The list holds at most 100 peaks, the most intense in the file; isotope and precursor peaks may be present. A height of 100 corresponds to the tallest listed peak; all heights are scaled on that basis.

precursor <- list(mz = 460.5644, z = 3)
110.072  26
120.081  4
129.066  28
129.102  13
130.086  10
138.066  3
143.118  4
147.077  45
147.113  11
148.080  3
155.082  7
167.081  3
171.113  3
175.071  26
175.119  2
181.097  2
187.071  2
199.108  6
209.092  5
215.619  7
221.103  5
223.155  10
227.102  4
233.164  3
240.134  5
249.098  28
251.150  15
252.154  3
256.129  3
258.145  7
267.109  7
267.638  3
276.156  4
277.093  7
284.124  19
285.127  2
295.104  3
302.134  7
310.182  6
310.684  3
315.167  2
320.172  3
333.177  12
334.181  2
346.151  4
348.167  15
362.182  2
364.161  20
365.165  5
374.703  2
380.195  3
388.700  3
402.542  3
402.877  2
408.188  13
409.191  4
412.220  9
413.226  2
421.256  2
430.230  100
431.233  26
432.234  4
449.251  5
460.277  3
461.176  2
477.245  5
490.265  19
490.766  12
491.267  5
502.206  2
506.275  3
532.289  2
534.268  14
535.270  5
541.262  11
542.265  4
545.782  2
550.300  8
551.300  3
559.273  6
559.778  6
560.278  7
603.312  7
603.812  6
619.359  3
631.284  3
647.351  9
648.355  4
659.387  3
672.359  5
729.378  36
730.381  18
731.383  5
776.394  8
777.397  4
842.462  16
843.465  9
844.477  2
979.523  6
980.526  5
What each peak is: 147.11 is y1 +K, 276.16 is y2 +E, 333.18 is y3 +G, 430.23 is y4 +P, 215.62 is y4²⁺, 559.27 is y5 +E, 672.36 is y6 +L, 729.38 is y7 +G, 842.46 is y8 +L, 979.52 is y9 +H, 490.27 is y9²⁺, 603.31 is y11²⁺ +PE, 402.54 is y11³⁺, 175.07 is b2 +SS, 129.10 is y1-H2O, 130.09 is y1-NH3, 258.15 is y2-H2O, 315.17 is y3-H2O, 412.22 is y4-H2O, 541.26 is y5-H2O, 545.78 is y10-H2O²⁺, 147.08 is a2, 143.12 is internal LG-CO, 155.08 is internal PG, 171.11 is internal LG, 187.07 is internal GE, 199.11 is internal PE-CO, 209.09 is internal PE-H2O, 223.16 is internal HL-CO, 227.10 is internal PE, 249.10 is internal EH-H2O, 251.15 is internal HL, 267.11 is internal EH, 284.12 is internal EPG, 346.15 is internal PEH-H2O, 362.18 is internal EHL-H2O, 364.16 is internal PEH, 380.20 is internal EHL, 421.26 is internal HLGL, 477.25 is internal PEHL, 534.27 is internal PEHLG, 647.35 is internal PEHLGL, 110.07 is Imm-H, 148.08 is a2 isotope, 252.15 is internal HL isotope, 285.13 is internal EPG isotope, 334.18 is y3 isotope, 365.17 is internal PEH isotope, 402.88 is y11³⁺ isotope, 413.23 is y4-H2O isotope, 431.23 is y4 isotope, 432.23 is y4 2nd isotope, 490.77 is y9²⁺ isotope, 491.27 is y9²⁺ 2nd isotope, 535.27 is internal PEHLG isotope, 542.27 is y5-H2O isotope, 603.81 is y11²⁺ isotope, 648.36 is internal PEHLGL isotope, 730.38 is y7 isotope, 731.38 is y7 2nd isotope, 843.47 is y8 isotope, 980.53 is y9 isotope
Peptide: SSPEHLGLEPGEK [0.99]
Chemical formula: C59H94N16O22
Error: -1.1 ppm
Bond coverage: 10 of 12
From protein: Interleukin-4 receptor subunit alpha (IL4R, P24394)
Position in protein: 673-685
Measured neutral mass: 1378.671 Da
Residues whose order the peaks leave open: P3-E4

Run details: The biological source of the sample is Homo sapiens. Ion dissociation was performed by HCD.